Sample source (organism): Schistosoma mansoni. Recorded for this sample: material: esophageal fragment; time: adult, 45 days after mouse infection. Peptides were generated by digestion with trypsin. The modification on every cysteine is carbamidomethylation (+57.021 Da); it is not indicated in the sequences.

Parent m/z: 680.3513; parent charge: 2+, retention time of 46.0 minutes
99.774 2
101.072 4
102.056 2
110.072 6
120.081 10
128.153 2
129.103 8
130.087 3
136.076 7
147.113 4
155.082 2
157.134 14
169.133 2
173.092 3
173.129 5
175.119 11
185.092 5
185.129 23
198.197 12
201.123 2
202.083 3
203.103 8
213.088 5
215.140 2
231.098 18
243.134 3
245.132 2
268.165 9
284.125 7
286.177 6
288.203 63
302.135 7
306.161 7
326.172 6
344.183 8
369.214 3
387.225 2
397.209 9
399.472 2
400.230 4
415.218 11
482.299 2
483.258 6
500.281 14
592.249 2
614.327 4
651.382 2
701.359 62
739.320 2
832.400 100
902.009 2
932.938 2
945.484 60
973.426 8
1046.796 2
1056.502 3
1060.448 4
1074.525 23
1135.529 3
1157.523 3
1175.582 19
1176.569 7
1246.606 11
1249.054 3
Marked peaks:
y7 832.400
y2 288.203
y6 701.359
y8 945.484
y9 1074.525
b2 185.129
y10 1175.582
int(TE) 231.098
a2 157.134
y4 500.281
b4 415.218
y1 175.119
y11 1246.606
b3-18 268.165
b4-18 397.209
int(TEL) 344.183
int(TE-28) 203.103
int(ATE-18) 284.125
int(ATE) 302.135
b3 286.177
y4-17 483.258
int(PDL) 326.172
int(PD-28) 185.092
int(PD) 213.088
y5 614.327
int(AT) 173.092
int(EL) 243.134
int(SN) 202.083
immonium E 102.056
int(AT-18) 155.082
int(LM) 245.132
int(EL-28) 215.140
a4 387.225
Putative IDs:
  IATELMSNPDLR - almost certain, 99%
Modifications: none
Monoisotopic mass: 1358.6864 Da
Bonds covered: 10 of 11
From protein: Aspartate aminotransferase (A0A3Q0KGY5)
Species: Schistosoma mansoni
Neutral mass: 1358.688 Da